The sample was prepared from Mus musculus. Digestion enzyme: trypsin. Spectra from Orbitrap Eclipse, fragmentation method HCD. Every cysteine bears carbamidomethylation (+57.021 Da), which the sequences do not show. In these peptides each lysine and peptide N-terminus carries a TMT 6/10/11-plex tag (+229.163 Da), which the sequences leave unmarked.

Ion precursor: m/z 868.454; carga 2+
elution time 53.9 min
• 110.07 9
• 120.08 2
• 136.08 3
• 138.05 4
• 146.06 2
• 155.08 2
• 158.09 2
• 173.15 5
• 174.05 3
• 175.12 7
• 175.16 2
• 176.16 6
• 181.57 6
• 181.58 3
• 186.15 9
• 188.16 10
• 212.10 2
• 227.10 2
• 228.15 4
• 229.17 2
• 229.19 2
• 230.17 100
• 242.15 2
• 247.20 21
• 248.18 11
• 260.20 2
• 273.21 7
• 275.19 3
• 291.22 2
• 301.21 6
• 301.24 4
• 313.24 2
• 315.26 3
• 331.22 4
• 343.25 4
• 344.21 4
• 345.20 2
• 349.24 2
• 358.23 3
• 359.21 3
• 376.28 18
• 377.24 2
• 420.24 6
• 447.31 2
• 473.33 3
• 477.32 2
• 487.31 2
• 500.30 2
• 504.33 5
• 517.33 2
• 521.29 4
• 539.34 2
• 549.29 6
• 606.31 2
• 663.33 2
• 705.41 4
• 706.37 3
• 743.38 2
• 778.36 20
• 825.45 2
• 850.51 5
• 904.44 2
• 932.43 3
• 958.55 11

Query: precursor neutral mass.
Mass (neutral) 1734.893 Da, computed as (m/z − 1.00728) × 2.

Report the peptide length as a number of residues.
It contains 12 residues.

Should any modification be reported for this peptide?
Yes, the peptide has oxidation to kynurenine on W1.

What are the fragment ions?
mz,ion
376.28,y1 +K
504.33,y2 +Q
705.41,y4 +SN
958.55,y7 +PGV
420.24,b1 +W[Trp->Kynurenin]
549.29,b2 +E
606.31,b3 +G
663.33,b4 +G
778.36,b5 +D
932.43,b7 +PG
487.31,y2-NH3
521.29,a2
904.44,a7
230.17,intact tag

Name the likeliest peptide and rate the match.
W[Trp->Kynurenin]EGGDPGVSNQK
Certainty: 90%

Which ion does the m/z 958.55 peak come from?
Ion y7 is the peak at m/z 958.55: the last 7 residues (PGVSNQK), charge 1+.